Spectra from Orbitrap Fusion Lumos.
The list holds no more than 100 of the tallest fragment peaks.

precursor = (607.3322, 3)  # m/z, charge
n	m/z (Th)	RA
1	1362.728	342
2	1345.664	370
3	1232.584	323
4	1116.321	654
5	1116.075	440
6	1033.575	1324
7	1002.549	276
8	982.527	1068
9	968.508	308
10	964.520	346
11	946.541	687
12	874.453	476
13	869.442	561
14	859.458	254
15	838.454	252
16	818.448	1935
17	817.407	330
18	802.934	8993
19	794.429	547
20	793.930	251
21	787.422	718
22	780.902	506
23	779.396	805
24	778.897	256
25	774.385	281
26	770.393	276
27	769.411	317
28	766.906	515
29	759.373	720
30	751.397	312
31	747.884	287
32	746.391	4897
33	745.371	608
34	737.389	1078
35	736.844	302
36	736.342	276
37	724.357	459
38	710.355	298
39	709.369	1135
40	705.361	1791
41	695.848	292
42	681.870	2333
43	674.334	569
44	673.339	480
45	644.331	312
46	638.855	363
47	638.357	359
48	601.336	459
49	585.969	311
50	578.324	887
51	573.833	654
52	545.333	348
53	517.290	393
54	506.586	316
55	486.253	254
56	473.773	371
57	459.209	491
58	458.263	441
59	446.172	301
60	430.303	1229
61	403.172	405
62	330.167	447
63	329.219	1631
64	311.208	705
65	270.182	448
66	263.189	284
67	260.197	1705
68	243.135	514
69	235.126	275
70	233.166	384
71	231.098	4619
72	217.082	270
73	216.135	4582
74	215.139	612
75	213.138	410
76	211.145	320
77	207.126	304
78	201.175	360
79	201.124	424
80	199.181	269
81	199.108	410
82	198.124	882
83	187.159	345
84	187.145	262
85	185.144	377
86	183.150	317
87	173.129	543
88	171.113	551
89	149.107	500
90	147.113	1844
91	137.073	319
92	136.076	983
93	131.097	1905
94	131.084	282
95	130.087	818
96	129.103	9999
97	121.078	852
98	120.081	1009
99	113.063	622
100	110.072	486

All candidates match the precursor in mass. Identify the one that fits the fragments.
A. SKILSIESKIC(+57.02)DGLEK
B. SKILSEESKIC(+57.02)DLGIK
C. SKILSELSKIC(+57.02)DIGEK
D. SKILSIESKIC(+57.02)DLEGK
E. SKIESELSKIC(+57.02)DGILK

E fits best. b and y ion matches: 5 for A, 20 for B, 5 for C, 5 for D and 26 for E.

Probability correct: 99%
Peak annotations: 147.11: y1+, 260.20: y2+, 187.15: y3++, 430.30: y4+, 545.33: y5+, 705.36: y6+, 818.45: y7+, 946.54: y8+, 473.77: y8++, 1033.58: y9+, 517.29: y9++, 573.83: y10++, 1362.73: y12+, 681.87: y12++, 746.39: y13++, 802.93: y14++, 578.32: y15+++, 216.14: b2+, 329.22: b3+, 458.26: b4+, 674.33: b6+, 787.42: b7+, 874.45: b8+, 1002.55: b9+, 695.85: b12++, 724.36: b13++, 780.90: b14++, 129.10: y1-H2O+, 130.09: y1-NH3+, 737.39: y13-H2O++, 793.93: y14-H2O++, 198.12: b2-H2O+, 199.11: b2-NH3+, 311.21: b3-H2O+, 769.41: b7-H2O+, 770.39: b7-NH3+, 601.34: precursor-H2O+++, 171.11: internal-GI, 173.13: internal-LS-CO, 201.12: internal-LS, 215.14: internal-IE-CO, 217.08: internal-ES, 243.14: internal-IE, 330.17: internal-IES, 446.17: internal-IC(+57.02)DG, 459.21: internal-IESE